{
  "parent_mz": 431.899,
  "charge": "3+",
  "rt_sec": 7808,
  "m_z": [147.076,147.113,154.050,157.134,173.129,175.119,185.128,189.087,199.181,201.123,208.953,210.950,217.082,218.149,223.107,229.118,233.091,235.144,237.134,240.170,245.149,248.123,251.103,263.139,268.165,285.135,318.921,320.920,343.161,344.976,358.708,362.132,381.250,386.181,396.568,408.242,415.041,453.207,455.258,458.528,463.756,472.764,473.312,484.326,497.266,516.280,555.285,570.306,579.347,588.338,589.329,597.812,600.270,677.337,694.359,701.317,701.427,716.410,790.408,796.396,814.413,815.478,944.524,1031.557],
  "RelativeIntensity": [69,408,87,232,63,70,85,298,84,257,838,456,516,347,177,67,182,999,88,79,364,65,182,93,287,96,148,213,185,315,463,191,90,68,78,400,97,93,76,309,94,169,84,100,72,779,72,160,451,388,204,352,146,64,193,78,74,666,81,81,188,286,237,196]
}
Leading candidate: VYSEVHFTLAK, very strong
Modifications: none
Formula: C61H92N14O17
Monoisotopic mass: 1292.6765 Da
Matched intensity: 57%
Bond coverage: 8 of 10
Protein: Synaptopodin (SYNPO, Q8N3V7)
Residues: 465-475
Species: Homo sapiens
Measured neutral mass: 1292.675 Da
Order not fixed by the main ion series: F7-L9
Ion assignments: 147.113 [y1 +K], 218.149 [y2 +A], 579.347 [y5 +FTL], 716.410 [y6 +H], 358.708 [y6^2], 815.478 [y7 +V], 408.242 [y7^2], 944.524 [y8 +E], 472.764 [y8^2], 1031.557 [y9 +S], 516.280 [y9^2], 597.812 [y10^2 +Y], 263.139 [b2 +VY], 201.123 [y2-17], 463.756 [y8-18^2], 235.144 [a2], 157.134 [internal-LA-28], 185.128 [internal-LA], 189.087 [internal-SE-28], 217.082 [internal-SE], 223.107 [internal-YS-28], 229.118 [internal-EV], 233.091 [internal-YS-18], 237.134 [internal-VH], 251.103 [internal-YS], 285.135 [internal-HF], 386.181 [internal-HFT], 453.207 [internal-SEVH]

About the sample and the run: Source organism: Homo sapiens. The sample: strain: U2OS; material: whole cell lysate; method: SILAC (light vs heavy arginine), Q Exactive Top10 DDA. Peptides were generated by digestion with trypsin. MS2 fragmentation method: HCD.